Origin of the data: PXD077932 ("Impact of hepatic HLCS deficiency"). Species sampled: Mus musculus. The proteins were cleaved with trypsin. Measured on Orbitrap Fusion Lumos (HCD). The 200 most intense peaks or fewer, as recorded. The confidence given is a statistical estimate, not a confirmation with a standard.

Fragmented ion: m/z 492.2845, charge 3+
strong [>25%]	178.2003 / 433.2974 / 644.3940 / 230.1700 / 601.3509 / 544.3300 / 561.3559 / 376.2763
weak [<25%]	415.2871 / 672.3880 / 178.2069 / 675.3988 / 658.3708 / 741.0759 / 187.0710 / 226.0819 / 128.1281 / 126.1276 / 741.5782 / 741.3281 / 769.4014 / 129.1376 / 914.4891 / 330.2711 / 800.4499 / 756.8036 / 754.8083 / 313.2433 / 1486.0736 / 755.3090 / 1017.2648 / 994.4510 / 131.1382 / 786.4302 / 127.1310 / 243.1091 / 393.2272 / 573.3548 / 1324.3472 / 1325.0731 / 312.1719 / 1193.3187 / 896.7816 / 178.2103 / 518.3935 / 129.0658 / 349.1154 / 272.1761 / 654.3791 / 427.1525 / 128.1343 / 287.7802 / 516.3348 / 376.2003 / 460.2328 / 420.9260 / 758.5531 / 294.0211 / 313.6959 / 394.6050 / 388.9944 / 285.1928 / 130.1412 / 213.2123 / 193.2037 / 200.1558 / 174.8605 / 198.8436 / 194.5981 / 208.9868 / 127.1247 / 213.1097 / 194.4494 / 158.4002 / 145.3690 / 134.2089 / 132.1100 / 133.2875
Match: K(+229.16)GEGAQNQGK(+229.16) (confidence 98%)
Modified residues: a TMT 6/10/11-plex tag on K1 and a TMT 6/10/11-plex tag on K10
Chemical formula: C56[13C]8H109N17[15N]2O20
Calculated monoisotopic mass: 1473.8305 Da
Intensity explained: 53%
Cleavages seen: 8 of 9
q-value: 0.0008
Protein's organism: Mus musculus
Measured neutral mass: 1473.832 Da
Ions assigned: reporter = 126.1276; reporter = 127.1247; reporter = 127.1310; reporter = 128.1281; reporter = 128.1343; reporter = 129.1376; reporter = 130.1412; reporter = 131.1382; tag ion = 230.1700; a1 = 330.2711; y1 = 376.2763; b2 = 415.2871; y2 = 433.2974; a3 = 516.3348; b3 = 544.3300; y3 = 561.3559; a4 = 573.3548; b4 = 601.3509; a5 = 644.3940; b5-H2O = 654.3791; y4-NH3 = 658.3708; b5 = 672.3880; y4 = 675.3988; y5-NH3 = 786.4302; b6 = 800.4499; b7 = 914.4891